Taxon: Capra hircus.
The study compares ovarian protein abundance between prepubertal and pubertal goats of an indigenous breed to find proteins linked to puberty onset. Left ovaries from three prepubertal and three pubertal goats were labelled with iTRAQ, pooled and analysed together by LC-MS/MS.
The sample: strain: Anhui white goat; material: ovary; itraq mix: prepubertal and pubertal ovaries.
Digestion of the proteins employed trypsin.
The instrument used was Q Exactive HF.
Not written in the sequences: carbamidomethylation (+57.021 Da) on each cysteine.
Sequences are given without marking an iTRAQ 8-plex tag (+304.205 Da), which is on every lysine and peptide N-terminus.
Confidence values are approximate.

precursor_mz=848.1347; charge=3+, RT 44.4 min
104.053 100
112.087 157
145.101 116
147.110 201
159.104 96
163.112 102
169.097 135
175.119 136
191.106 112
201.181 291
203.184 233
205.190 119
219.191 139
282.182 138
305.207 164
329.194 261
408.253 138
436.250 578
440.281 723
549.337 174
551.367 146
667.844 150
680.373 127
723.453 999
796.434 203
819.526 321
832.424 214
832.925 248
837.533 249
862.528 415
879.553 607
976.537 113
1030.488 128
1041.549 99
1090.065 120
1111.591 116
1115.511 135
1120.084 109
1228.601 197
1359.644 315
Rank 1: MIMATNRPDTLDPALLRPGR [90%]
Modifications: only the fixed ones | Chemical formula: C102[13C]7H188N33[15N]O31S2 | Matched intensity: 47% | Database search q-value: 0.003 | Source protein: Proteasome 26S subunit, ATPase 6 (PSMC6, A0A8C2PIN2) | Residues: 289-308 | Precursor neutral mass: 2541.382 Da | Order not fixed by the main ion series: A4-D9, T10-D12, P13-R17, P18-G19
Annotation:
y8++: 440.281
y8: 879.553
b1: 436.250
y8-NH3: 862.528
y3: 329.194
b12++ isotope: 832.925
b12++: 832.424
b2: 549.337
immonium R-NH3: 112.087
b9++: 667.844
internal PALLR: 551.367
a1: 408.253
internal PAL: 282.182
y1: 175.119
b3: 680.373
immonium M: 104.053